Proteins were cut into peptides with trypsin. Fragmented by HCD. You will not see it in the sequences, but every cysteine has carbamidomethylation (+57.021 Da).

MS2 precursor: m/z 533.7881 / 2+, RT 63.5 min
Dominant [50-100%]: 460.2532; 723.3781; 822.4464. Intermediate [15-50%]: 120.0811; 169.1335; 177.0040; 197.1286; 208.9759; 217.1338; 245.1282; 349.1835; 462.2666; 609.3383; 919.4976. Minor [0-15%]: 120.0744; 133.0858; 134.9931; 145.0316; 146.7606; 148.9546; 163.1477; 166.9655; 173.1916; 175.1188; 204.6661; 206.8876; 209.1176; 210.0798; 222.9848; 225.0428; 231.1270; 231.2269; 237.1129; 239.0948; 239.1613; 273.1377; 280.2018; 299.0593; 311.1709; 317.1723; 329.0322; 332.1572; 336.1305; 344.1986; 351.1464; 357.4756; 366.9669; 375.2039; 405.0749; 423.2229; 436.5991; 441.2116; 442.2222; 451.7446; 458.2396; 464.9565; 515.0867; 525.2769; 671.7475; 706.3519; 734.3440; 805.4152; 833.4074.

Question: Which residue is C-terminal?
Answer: The residue is arginine (R).

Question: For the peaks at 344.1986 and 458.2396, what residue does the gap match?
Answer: The gap amounts to 114.0410; the matching residue is asparagine (N) at residue mass 114.0429.

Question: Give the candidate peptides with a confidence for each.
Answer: FPVNFLSSR
Chance of being right: 99%

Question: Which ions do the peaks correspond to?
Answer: {"y6": 723.3781, "y7": 822.4464, "y8++": 460.2532, "internal-PV-CO": 169.1335, "b2": 245.1282, "y5": 609.3383, "imm F": 120.0811, "y4": 462.2666, "a2": 217.1338, "y8": 919.4976, "internal-PV": 197.1286, "y3": 349.1835, "internal-PVN": 311.1709, "y6-NH3": 706.3519, "parent-NH3++": 525.2769, "b4": 458.2396, "y1": 175.1188, "y8-NH3++": 451.7446, "b3": 344.1986, "b4-NH3": 441.2116, "internal-NFL": 375.2039, "y3-NH3": 332.1572}